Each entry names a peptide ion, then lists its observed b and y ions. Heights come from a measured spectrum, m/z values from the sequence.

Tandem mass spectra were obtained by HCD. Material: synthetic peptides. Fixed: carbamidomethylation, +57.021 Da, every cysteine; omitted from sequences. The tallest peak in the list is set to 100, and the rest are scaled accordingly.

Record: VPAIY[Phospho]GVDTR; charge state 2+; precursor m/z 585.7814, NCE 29
175.12 | 10 y1
197.13 | 9 b2
268.17 | 7 b3
276.17 | 41 y2
381.25 | 2 b4
391.19 | 2 y3
452.20 | 2 y7^2
487.72 | 6 y8^2
536.25 | 100 y9^2
547.28 | 6 y5
624.28 | 2 b5
790.31 | 18 y6
895.40 | 15 b8
903.40 | 12 y7
974.43 | 21 y8
1071.49 | 6 y9

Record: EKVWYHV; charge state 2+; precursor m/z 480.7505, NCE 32
118.09 | 10 y1
255.15 | 100 y2
258.14 | 6 b2
357.21 | 15 b3
416.23 | 10 y6^2
418.21 | 39 y3
422.21 | 8 b6^2
604.29 | 46 y4
703.36 | 44 y5
843.41 | 3 b6

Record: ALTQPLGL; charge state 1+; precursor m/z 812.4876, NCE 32
185.13 | 17 b2
189.12 | 3 y2
286.18 | 10 b3
302.21 | 9 y3
399.26 | 100 y4
414.23 | 5 b4
511.29 | 4 b5
527.32 | 4 y5
624.37 | 3 b6
681.39 | 2 b7

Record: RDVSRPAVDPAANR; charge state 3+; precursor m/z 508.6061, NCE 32
175.12 | 7 y1
264.65 | 2 y5^2
272.14 | 3 b2
307.67 | 8 b5^2
371.20 | 1 b3
431.24 | 1 y4
441.25 | 1 b8^2
458.24 | 1 b4
498.76 | 100 b9^2
528.29 | 58 y5
547.29 | 1 b10^2
582.81 | 5 b11^2
618.33 | 5 b12^2
626.84 | 4 y12^2
643.32 | 3 y6
675.35 | 4 b13^2
684.35 | 6 y13^2
742.38 | 1 y7
910.47 | 3 y9

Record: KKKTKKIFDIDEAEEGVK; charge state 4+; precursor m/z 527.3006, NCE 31
129.10 | 100 b2^2
147.11 | 35 y1
246.18 | 5 y2
257.20 | 8 b2
281.15 | 1 y5^2
303.20 | 29 y3
316.67 | 6 y6^2
373.24 | 13 b9^3
385.29 | 3 b3
410.94 | 7 b10^3
428.31 | 3 b7^2
432.25 | 37 y4
438.70 | 2 y8^2
449.28 | 35 b11^3
492.29 | 17 b12^3
501.84 | 7 b8^2
515.97 | 7 b13^3
558.99 | 2 b14^3
559.36 | 56 b9^2
561.29 | 61 y5
615.90 | 26 b10^2
632.33 | 72 y6
654.03 | 2 b17^3
673.41 | 47 b11^2
737.94 | 26 b12^2
761.37 | 30 y7
773.45 | 11 b13^2
837.97 | 4 b14^2
876.39 | 23 y8

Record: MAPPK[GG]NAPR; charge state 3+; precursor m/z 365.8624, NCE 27
175.12 | 4 y1
203.08 | 14 b2
272.17 | 15 y2
300.14 | 1 b3
343.21 | 8 y3
350.20 | 1 y5^2
398.72 | 37 y6^2
447.25 | 100 y7^2
457.25 | 17 y4
482.77 | 3 y8^2
699.39 | 4 y5
796.44 | 24 y6

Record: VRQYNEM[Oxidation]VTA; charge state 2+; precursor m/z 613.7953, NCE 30
191.10 | 100 y2
256.18 | 11 b2
290.17 | 4 y3
384.24 | 6 b3
395.70 | 32 b6^2
437.21 | 17 y4
469.21 | 86 b7^2
518.75 | 10 b8^2
547.30 | 24 b4
569.27 | 60 b9^2
661.34 | 33 b5
790.38 | 54 b6
937.42 | 91 b7
1036.49 | 66 b8

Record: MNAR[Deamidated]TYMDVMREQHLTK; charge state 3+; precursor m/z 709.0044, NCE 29
147.11 | 3 y1
246.09 | 42 b2
248.16 | 9 y2
317.13 | 19 b3
361.24 | 3 y3
571.31 | 8 y9^2
628.82 | 9 y10^2
694.34 | 13 y11^2
775.88 | 27 y12^2
826.40 | 100 y13^2
904.94 | 16 y14^2
939.43 | 6 b15^2
940.46 | 25 y15^2
989.95 | 10 b16^2
1256.64 | 2 y10
1387.68 | 2 y11